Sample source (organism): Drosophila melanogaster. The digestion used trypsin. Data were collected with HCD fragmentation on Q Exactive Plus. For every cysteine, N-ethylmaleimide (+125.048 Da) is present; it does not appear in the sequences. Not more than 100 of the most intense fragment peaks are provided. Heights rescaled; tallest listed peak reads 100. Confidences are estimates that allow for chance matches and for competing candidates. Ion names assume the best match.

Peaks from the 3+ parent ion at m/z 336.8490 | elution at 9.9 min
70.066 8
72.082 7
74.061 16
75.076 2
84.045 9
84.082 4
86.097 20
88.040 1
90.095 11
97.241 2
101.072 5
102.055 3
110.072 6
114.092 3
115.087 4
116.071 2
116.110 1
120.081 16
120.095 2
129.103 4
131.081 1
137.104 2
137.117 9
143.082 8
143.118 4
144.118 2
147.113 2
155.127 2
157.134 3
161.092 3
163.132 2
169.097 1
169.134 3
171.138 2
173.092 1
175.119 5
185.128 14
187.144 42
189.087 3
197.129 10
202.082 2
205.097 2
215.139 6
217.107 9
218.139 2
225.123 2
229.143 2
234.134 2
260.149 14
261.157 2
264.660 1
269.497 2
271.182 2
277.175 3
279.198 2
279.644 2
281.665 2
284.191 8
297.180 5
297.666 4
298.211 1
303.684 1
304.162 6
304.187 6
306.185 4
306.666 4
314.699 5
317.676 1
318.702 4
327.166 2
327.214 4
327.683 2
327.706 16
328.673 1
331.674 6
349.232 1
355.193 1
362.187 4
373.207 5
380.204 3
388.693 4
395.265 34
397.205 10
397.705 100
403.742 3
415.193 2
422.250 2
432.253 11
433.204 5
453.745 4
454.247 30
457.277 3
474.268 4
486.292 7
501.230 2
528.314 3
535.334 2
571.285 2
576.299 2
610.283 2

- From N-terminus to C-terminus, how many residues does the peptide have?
  8 residues in total.

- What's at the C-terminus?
  Arginine, symbol R.

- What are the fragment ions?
  a1	74.06
immonium E-H2O	84.05
immonium L/I	86.10
immonium E	102.06
y1	185.13
a2	187.14
b2-H2O	197.13
b2	215.14
y4(2+)	297.67
y5(2+)	362.19
b4-H2O	397.21
y6(2+)	397.71
y7(2+)	454.25

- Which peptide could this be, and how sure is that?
  TLAER(+10)NER(+10) (confidence 95%)

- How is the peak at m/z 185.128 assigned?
  You are looking at y1 at m/z 185.128, which corresponds to the last residue (R), charge 1+.

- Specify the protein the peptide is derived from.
  Moesin/ezrin/radixin homolog 1 (Moe, P46150), residues 511 to 518; it is shared, with other genes numbering 1.

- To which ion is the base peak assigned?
  m/z 397.705 = y6(2+); the last 6 residues (AERNER), charge 2+.

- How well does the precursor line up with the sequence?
  theoretical_mz=336.8494; error=-1.1 ppm.